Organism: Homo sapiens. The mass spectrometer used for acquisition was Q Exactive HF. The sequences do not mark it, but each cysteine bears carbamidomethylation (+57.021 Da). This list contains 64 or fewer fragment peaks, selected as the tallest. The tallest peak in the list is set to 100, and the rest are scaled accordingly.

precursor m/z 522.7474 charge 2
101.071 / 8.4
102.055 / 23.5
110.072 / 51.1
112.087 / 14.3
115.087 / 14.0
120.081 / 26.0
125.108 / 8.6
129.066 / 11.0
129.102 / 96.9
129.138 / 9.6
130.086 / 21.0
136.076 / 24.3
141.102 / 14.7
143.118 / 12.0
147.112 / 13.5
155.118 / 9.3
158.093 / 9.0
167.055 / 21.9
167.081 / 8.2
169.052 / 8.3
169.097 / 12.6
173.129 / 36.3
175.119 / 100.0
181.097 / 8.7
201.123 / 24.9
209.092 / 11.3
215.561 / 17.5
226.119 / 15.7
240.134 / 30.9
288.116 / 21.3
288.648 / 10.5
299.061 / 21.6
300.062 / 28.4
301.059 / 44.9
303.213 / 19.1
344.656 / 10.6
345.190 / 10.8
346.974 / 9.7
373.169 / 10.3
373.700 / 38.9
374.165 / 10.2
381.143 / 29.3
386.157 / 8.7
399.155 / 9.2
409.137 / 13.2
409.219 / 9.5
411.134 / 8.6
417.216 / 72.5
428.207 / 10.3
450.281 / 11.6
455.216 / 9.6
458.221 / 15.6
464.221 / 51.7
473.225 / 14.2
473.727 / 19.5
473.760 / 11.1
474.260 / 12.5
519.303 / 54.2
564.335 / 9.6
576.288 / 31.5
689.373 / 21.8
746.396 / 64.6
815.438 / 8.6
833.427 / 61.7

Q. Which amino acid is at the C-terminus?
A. Arginine (R)

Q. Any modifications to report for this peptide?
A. Yes. What should be reported: phosphorylation on S5.

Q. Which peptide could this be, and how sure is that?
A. ISFLS[Phospho]QNR 99%

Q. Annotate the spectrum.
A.
175.119,y(1)+
417.216,y(3)+
201.123,b(2)+
158.093,y(1)-NH3+
746.396,y(6)-H3PO4+
373.700,y(6)-H3PO4++
833.427,y(7)-H3PO4+
173.129,a(2)+
473.760,precursor-H3PO4++
101.071,immonium Q
112.087,immonium R-NH3
120.081,immonium F
474.260,precursor-H3PO4++ iso1

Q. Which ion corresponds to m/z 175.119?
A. Assignment for m/z 175.119: y(1)+, i.e. the last residue (R), charge 1+.

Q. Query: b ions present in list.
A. b2.